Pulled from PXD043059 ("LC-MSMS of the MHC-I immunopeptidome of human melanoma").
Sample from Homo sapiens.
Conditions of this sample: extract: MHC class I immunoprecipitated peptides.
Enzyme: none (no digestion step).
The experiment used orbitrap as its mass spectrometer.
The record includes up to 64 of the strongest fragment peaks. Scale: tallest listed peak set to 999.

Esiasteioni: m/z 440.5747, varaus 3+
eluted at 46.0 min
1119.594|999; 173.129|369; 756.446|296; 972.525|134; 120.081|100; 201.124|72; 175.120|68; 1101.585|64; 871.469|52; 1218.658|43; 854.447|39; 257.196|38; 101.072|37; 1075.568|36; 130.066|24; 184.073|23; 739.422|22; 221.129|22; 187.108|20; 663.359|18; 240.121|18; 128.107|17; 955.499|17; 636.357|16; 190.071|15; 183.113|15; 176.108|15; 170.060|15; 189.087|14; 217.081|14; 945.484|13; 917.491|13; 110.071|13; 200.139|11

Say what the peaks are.
immonium F = 120.08, a2+ = 173.13, y1+ = 175.12, b2-H2O+ = 183.11, internal TD-CO = 189.09, b2+ = 201.12, internal TD = 217.08, y7-NH3+ = 739.42, y7+ = 756.45, y8-NH3+ = 854.45, y8+ = 871.47, y9-NH3+ = 955.50, y9+ = 972.53, y10-H2O+ = 1101.59, y10+ = 1119.59, y11+ = 1218.66

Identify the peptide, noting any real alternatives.
TVFTDGGPRTLR 0.99

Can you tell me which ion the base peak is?
m/z 1119.594 = y10+; the last 10 residues (FTDGGPRTLR), charge 1+.

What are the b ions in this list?
b2.

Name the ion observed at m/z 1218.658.
m/z: 1218.658 | Ion: y11+ | Description: the last 11 residues (VFTDGGPRTLR), charge 1+